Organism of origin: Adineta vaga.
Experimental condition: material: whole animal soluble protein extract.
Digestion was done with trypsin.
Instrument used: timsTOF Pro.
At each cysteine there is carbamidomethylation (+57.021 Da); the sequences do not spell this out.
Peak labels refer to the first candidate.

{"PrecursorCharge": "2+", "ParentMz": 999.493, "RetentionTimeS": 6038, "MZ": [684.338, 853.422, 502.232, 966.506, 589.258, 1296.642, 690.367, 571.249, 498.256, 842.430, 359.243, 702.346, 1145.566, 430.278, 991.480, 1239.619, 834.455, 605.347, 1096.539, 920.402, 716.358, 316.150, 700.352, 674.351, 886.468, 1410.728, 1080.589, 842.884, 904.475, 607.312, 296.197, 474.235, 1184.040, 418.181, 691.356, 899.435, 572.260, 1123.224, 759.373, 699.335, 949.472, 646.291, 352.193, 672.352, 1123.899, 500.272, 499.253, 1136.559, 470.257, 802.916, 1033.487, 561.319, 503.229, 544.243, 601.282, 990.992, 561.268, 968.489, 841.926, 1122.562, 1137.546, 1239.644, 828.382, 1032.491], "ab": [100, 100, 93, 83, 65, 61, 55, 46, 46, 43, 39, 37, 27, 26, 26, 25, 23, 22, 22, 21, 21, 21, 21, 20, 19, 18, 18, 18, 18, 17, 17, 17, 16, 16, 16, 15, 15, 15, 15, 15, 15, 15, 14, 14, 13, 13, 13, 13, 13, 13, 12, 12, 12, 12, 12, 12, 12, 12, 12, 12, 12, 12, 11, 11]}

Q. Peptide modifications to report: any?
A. None to report.

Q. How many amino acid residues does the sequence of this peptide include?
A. The peptide is 17 residues long.

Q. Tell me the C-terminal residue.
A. Arginine (R)

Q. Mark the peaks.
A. 359.243 y3 +ALR | 430.278 y4 +A | 561.319 y5 +M | 690.367 y6 +E | 853.422 y7 +Y | 966.506 y8 +L | 1239.619 y10 +CI | 1296.642 y11 +G | 841.926 y14(2+) +WSL | 316.150 b3 +SDI | 502.232 b4 +W | 589.258 b5 +S | 702.346 b6 +L | 759.373 b7 +G | 1032.491 b9 +CI | 1145.566 b10 +L | 672.352 y6-H2O | 949.472 y8-NH3 | 571.249 b5-H2O | 684.338 b6-H2O | 474.235 a4 | 561.268 a5 | 674.351 a6 | 990.992 precursor-NH3(2+) | 1033.487 b9 13C

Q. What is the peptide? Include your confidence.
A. {"SDIWSLGCILYEMAALR": "high"}
Probable co-eluting peptide: VTIEGAEYWDSAASLMVR (2+), giving 500.272 b5 | 605.347 y5 | 700.352 b7 | 834.455 y8